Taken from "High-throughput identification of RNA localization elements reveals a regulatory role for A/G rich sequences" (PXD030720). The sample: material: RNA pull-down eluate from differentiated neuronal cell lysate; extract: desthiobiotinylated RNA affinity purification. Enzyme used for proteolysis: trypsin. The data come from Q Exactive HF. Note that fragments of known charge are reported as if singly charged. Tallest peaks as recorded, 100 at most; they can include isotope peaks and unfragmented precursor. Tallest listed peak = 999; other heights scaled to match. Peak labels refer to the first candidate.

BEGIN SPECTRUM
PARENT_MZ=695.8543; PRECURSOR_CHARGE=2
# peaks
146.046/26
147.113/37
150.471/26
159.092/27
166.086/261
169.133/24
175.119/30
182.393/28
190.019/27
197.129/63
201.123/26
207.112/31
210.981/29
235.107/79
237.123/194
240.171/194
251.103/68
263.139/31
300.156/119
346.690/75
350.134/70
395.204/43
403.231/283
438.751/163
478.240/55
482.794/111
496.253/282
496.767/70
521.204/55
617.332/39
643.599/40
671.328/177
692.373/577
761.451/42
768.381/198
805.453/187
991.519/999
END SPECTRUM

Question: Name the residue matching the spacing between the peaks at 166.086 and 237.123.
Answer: The two peaks differ by 71.037; this matches alanine (A), residue mass 71.037.

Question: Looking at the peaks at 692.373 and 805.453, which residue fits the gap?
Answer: The spacing of 113.080 matches leucine or isoleucine (L/I), whose residue mass is 113.084.

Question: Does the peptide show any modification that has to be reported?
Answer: No, nothing to report.

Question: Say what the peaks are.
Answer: [(166.086, "y1"), (237.123, "y2"), (395.204, "b4"), (496.253, "b5"), (692.373, "b7"), (346.690, "b7++"), (805.453, "b8"), (403.231, "b8++"), (438.751, "b9++"), (991.519, "b10"), (478.240, "b5-H2O"), (169.133, "PV-CO internal"), (197.129, "PV internal"), (207.112, "YA-CO internal"), (235.107, "YA internal"), (300.156, "IAD internal"), (350.134, "ADY internal")]

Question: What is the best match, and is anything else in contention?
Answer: VSHATPVIADYAF
Probability: 0.99

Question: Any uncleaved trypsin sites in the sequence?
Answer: No, none.

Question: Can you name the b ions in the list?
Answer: b4, b5, b7, b8, b9 and b10.

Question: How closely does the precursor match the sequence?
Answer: Using the theoretical m/z of 695.8537, one obtains an error of +0.8 ppm.

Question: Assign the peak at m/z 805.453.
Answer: Identity of m/z 805.453: b8 - the first 8 residues (VSHATPVI), charge 1+.